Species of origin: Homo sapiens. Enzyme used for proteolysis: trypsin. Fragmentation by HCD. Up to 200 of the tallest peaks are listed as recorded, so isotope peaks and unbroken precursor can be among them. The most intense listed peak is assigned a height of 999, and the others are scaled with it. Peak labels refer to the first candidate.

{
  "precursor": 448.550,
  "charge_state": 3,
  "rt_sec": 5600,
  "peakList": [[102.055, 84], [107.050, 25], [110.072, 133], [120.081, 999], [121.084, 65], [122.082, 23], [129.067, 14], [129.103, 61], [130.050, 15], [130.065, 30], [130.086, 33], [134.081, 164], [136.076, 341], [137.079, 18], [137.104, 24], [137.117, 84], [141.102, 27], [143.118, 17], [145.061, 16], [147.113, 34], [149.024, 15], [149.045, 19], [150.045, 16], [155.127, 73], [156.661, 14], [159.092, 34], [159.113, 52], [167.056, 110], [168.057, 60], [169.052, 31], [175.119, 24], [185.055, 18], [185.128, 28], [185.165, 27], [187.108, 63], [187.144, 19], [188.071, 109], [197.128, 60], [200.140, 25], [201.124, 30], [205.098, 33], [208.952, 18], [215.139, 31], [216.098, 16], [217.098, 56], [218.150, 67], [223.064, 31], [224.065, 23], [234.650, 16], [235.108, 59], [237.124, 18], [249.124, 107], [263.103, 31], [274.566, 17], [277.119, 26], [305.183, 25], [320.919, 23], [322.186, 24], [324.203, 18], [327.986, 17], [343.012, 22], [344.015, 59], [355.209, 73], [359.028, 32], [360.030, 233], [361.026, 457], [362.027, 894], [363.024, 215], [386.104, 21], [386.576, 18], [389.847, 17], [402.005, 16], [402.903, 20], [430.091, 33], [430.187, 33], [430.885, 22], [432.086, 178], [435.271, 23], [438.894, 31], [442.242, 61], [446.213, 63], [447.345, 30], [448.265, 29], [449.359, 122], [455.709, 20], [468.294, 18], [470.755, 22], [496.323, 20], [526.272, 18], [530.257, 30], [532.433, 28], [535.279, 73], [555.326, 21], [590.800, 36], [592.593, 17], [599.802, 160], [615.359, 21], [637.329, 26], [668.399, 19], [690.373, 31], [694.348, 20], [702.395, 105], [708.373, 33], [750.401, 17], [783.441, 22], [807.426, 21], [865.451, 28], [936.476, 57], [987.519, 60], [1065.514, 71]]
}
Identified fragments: y1 (147.11) | y2 (218.15) | y3 (355.21) | y4 (468.29) | y4^2 (234.65) | y5 (615.36) | y6 (702.40) | y7 (865.45) | b2 (263.10) | y1-H2O (129.10) | y1-NH3 (130.09) | y2-H2O (200.14) | y2-NH3 (201.12) | a2 (235.11) | internal IHA (322.19) | immonium H (110.07) | immonium F (120.08) | immonium Y (136.08) | immonium F+i (121.08) | immonium Y+i (137.08)
Ranking: {"FDN[+0.9840]TYSFIHAK": "90%", "FDNTYSFIHAK isolated at M+1": "10%"}
A deamidated peptide is hard to tell from a heavier isotope of the unmodified one.
Monoisotopic mass: 1342.6194 Da
Matched intensity: 30%
Backbone bonds with an ion: 8 of 10
From protein: SEC14-like protein 2 (SEC14L2, O76054)
Organism: Homo sapiens
Residues whose order the peaks leave open: F1-D2, N3-T4